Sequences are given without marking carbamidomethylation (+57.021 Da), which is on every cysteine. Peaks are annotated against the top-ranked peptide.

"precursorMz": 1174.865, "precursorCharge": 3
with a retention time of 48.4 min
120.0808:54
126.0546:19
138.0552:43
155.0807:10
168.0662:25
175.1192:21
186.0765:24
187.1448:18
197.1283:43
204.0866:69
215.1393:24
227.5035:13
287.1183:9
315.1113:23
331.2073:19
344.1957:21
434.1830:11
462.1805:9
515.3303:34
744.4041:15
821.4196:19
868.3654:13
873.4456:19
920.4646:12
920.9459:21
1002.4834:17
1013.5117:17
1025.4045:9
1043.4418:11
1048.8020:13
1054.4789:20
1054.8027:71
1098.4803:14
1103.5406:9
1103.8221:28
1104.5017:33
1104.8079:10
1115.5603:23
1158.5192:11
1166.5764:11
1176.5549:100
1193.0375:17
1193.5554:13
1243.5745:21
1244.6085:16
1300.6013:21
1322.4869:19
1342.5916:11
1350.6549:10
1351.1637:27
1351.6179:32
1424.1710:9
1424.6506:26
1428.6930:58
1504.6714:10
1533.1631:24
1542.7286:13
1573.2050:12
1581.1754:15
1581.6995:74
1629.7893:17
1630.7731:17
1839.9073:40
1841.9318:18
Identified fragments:
  175.1192 y1 +R
  331.2073 y3 +GV
  515.3303 y5 +AI
  744.4041 y7 +ND
  873.4456 y8 +E
  1002.4834 y9 +E
  1115.5603 y10 +L
  1244.6085 y11 +E
  1428.6930 y13 +PS
  1542.7286 y14 +N
  1629.7893 y15 +S
  1839.9073 y17 +PL
  920.4646 y17^2
  1581.1754 y28^2
  215.1393 b2 +IT
  197.1283 b2-H2O
  344.1957 b3-H2O
  187.1448 a2
  315.1113 int. PGC
  462.1805 int. FPGC
  120.0808 immonium F
Likeliest peptide: ITFPGCFTNTCCSHPLSNPSELEENDAIGVR
Match probability: 90%
Mods: only the fixed ones
Formula: C148H228N42O52S3
Calculated monoisotopic mass: 3521.5650 Da
Explained intensity: 34%
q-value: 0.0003
Organism: Bos taurus
Precursor neutral mass: 3521.573 Da
Order taken from the database: I1-T2, P4-H14, P15-L16, P19-S20, N25-D26, A27-I28, G29-V30

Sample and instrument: Sample from Bos taurus. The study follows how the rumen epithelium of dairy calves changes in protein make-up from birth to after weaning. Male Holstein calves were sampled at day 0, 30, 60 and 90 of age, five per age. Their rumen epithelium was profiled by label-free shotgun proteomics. The sample: strain: Holstein; material: rumen epithelium. The proteins were cleaved with trypsin. Acquired on Q Exactive HF with HCD.